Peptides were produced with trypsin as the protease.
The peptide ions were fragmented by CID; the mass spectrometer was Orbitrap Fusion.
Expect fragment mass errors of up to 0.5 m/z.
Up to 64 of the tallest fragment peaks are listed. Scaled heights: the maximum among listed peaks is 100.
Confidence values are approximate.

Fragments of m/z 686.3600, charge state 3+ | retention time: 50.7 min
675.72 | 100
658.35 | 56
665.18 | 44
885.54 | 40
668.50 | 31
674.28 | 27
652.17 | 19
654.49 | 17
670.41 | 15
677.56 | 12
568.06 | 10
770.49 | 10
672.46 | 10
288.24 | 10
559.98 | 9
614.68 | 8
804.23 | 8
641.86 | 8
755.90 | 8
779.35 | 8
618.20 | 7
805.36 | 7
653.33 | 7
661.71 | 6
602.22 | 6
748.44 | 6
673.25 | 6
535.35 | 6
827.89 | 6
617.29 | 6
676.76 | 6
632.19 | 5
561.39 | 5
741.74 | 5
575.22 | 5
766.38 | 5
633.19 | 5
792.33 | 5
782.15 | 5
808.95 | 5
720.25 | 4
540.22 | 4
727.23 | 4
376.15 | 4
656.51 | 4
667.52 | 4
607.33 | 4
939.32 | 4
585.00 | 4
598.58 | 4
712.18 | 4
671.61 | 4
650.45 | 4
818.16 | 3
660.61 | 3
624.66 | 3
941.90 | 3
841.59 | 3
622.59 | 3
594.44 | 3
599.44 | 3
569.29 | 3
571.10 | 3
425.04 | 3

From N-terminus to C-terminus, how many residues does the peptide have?
Residues: 16.

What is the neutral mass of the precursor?
Neutral mass = 3 × (m/z − 1.00728) = 2056.058 Da.

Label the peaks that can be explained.
- 288.24: y2
- 575.22: y5
- 939.32: y8
- 607.33: b3
- 559.98: b8²⁺
- 770.49: b12²⁺
- 885.54: b14²⁺

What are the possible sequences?
[+229.1629]-FETLQAQAGK[+42.0106]HGDDLR (firm)

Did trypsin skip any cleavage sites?
None.

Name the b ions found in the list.
b3, b8, b12 and b14.

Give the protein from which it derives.
Keratin, type II cytoskeletal 7 (KRT7, P08729), residues 287 to 302.

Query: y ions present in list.
y2, y5 and y8.